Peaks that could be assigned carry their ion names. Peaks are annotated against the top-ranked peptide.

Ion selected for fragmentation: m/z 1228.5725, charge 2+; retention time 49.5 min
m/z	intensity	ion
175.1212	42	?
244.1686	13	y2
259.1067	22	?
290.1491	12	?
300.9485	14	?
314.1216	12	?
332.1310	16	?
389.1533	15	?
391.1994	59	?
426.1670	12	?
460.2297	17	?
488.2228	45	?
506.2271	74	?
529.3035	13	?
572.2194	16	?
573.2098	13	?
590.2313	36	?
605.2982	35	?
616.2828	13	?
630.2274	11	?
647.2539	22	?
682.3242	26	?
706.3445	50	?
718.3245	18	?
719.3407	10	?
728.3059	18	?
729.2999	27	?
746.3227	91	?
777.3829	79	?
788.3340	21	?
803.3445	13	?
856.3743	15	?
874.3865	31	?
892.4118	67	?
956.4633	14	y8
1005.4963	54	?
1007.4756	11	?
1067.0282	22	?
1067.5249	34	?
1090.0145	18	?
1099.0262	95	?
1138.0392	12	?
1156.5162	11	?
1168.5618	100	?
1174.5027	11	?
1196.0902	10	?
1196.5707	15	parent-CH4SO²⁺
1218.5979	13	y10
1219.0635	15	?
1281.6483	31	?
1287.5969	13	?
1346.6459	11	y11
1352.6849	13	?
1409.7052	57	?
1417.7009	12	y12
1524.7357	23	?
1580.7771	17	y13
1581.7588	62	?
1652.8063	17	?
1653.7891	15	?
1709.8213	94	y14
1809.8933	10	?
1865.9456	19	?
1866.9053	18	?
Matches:
1. ISNGDM(+15.99)LEYAQYVNNYYGTPK | 0.90
Formula: C109H158N26O37S | Error: +12.3 ppm | Backbone bonds with an ion: 7 of 20 | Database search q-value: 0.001

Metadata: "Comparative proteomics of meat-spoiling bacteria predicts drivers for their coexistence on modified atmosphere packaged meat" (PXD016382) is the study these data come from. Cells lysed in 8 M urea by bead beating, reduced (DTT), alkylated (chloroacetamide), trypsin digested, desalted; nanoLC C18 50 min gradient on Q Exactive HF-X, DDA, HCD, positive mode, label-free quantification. Sample details: material: bacterial cells; medium: meat simulation medium; time: exponential growth phase. The sample was digested using trypsin. Instrument and fragmentation method: Q Exactive HF-X, HCD.